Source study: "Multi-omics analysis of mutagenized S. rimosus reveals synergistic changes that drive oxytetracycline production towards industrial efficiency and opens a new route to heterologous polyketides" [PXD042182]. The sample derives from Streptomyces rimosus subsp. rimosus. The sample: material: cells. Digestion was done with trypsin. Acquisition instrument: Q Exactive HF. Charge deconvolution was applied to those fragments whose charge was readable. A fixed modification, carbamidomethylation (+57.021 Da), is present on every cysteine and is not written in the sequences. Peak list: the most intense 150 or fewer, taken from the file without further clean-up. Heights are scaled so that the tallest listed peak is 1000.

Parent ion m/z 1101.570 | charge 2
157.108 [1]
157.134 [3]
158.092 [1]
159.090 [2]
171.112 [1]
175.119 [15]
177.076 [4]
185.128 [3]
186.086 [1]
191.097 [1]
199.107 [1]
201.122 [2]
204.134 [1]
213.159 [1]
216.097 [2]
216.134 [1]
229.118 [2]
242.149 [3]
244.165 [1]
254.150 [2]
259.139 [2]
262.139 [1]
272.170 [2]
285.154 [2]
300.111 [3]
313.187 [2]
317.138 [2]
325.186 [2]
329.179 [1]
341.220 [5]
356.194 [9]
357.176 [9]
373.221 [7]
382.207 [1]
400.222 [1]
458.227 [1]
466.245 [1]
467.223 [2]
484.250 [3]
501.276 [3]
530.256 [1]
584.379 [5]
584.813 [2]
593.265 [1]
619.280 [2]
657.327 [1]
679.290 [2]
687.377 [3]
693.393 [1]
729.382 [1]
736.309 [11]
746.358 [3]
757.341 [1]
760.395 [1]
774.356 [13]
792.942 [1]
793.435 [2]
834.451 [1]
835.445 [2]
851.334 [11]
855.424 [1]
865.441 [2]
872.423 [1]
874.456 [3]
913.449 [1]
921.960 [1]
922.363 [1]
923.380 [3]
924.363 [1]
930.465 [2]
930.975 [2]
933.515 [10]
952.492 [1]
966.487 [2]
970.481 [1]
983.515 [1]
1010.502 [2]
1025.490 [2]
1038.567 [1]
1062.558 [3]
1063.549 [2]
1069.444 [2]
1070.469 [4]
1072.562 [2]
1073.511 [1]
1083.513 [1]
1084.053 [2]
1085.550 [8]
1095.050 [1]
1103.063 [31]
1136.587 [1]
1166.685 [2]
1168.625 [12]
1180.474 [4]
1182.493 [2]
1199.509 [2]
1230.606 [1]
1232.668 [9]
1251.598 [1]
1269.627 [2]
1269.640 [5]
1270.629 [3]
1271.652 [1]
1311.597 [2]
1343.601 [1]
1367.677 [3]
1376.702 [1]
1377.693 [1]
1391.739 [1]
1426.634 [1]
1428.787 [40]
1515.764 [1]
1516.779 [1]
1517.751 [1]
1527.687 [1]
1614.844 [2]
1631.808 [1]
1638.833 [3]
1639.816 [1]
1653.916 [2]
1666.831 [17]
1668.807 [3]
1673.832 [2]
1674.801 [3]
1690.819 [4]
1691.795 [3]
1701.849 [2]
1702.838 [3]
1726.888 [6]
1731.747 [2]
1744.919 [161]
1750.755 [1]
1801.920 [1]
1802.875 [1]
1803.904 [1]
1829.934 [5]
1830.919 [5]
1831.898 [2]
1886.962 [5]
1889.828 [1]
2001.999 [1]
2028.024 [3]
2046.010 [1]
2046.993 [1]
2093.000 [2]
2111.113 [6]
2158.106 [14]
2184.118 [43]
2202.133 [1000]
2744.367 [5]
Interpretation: ALSADCRPVGIEVFSVQPTR
Match confidence: 60%
Alternatives: nothing close
Annotated peaks: 157.108: y(1)-H2O; 157.134: a(2); 158.092: y(1)-NH3; 175.119: y(1); 185.128: b(2); 244.165: a(3); 254.150: b(3)-H2O; 259.139: y(2)-NH3; 325.186: b(4)-H2O; 356.194: y(3)-NH3; 373.221: y(3); 458.227: b(5); 484.250: y(4)-NH3; 501.276: y(4); 687.377: y(6); 746.358: a(7); 757.341: b(7)-NH3; 774.356: b(7); 792.942: y(14)++; 834.451: y(7); 921.960: y(16)-NH3++; 930.465: y(16)++; 930.975: y(16)++ M+1; 933.515: y(8); 970.481: b(9); 1062.558: y(9); 1232.668: y(11); 1251.598: b(12)-H2O; 1269.627: b(12); 1428.787: y(13); 1515.764: b(14); 1516.779: b(14) M+1; 1701.849: b(16); 1702.838: b(16) M+1; 1726.888: y(15)-H2O; 1744.919: y(15); 1801.920: a(17); 1829.934: b(17); 2028.024: b(19); 2202.133: precursor